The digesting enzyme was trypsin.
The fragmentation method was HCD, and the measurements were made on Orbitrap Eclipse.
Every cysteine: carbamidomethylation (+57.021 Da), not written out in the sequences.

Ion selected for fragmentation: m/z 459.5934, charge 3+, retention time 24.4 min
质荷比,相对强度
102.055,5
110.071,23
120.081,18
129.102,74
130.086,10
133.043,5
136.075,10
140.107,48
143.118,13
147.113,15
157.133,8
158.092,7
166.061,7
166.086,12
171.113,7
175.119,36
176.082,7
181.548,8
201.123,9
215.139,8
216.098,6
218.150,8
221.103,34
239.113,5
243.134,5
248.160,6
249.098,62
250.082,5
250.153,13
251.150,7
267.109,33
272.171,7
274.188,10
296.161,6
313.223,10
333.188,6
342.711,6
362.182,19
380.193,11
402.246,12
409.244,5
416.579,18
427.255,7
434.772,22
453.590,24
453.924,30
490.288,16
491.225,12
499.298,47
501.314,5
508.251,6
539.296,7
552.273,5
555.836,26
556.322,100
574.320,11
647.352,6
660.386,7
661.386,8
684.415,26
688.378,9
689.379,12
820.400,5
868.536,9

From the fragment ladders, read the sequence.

Given a precursor m/z of 459.5934 and a charge of 3+, the neutral mass equals 1375.758 Da.

The y-ion series, read from the C-terminus, with a start of 19.018 (water plus a proton):
y1 175.119: +156.101 = R
y2 274.188: +99.069 = V
y3 402.246: +128.058 = Q
y4 499.298: +97.052 = P
y5 556.322: +57.024 = G
y6 684.415: +128.093 = K
y ion 868.536: +184.121 = a gap that could be A + L/I
Interval from the last y ion to the full peptide (MH+): 508.23 = a gap, not read here

b series read N-terminus first; origin at a proton (1.007):
b2 267.109: +266.102 = a gap that could be E + H
b3 380.193: +113.084 = L/I

b 380.193 plus y 868.536 differs from the neutral mass plus two protons by 129.04 = E

Combined: {266.102}LE{184.121}KGPQVR. These steps give only the mass of each gap. Each L may be isoleucine.

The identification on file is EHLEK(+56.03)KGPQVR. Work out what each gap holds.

266.102 Da is EH, whose residues add up to 266.102.
184.121 Da is K(+56.03), whose residues add up to 184.121.
The whole peptide comes to 1375.757 Da, against 1375.758 measured.

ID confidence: 90%
Ion assignments: 175.119 [y1] | 274.188 [y2] | 402.246 [y3] | 499.298 [y4] | 250.153 [y4^2] | 556.322 [y5] | 684.415 [y6] | 342.711 [y6^2] | 868.536 [y7] | 434.772 [y7^2] | 555.836 [y9^2] | 416.579 [y10^3] | 267.109 [b2] | 380.193 [b3] | 158.092 [y1-NH3] | 539.296 [y5-NH3] | 490.288 [y8-H2O^2] | 249.098 [b2-H2O] | 362.182 [b3-H2O] | 491.225 [b4-H2O] | 102.055 [a1] | 239.113 [a2] | 453.590 [parent-H2O^3] | 215.139 [internal-LE-CO] | 243.134 [internal-LE] | 251.150 [internal-HL] | 313.223 [internal-K(+56.03)K] | 409.244 [internal-LEK(+56.03)-H2O] | 427.255 [internal-LEK(+56.03)] | 110.071 [immonium H] | 453.924 [parent-H2O^3 13C]